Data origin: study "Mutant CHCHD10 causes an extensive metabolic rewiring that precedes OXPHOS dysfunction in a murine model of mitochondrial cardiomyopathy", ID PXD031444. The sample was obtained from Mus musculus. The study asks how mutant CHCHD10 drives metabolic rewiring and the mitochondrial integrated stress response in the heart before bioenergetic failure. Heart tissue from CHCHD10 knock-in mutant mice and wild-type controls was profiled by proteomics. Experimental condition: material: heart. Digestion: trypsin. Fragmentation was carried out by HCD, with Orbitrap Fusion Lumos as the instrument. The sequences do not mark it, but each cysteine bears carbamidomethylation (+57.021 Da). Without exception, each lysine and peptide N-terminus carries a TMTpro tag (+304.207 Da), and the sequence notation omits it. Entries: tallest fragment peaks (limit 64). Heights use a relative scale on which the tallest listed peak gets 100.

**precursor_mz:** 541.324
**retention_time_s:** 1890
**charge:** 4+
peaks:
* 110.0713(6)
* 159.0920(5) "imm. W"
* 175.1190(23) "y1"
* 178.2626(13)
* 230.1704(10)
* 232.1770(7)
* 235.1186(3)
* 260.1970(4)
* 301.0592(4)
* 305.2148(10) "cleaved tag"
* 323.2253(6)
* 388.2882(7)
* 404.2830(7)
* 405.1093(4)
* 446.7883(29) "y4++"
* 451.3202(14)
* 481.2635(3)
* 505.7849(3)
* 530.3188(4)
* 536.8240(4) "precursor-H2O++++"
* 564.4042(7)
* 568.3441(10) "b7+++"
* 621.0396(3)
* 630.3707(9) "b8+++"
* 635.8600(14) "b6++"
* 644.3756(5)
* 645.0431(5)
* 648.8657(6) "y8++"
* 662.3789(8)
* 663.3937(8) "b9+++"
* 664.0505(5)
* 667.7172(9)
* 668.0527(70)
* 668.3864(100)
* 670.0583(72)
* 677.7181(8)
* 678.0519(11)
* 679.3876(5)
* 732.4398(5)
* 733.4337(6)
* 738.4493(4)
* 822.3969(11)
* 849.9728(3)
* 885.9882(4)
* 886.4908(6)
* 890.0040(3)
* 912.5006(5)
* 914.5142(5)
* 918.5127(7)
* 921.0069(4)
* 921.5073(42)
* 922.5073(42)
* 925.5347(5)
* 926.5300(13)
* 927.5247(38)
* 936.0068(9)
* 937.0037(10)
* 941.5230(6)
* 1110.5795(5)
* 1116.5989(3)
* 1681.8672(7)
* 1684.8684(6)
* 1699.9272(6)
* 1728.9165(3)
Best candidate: KETSTDKWVR
Estimated confidence: fairly confident, 90%
Modified residues: only the fixed ones | Formula: C78[13C]21H163N19[15N]6O27 | Monoisotopic mass: 2161.2677 Da | Intensity explained: 15% | Cleavages seen: 5 of 9 | Order not shown by the fragments: K1-E2, T3-D6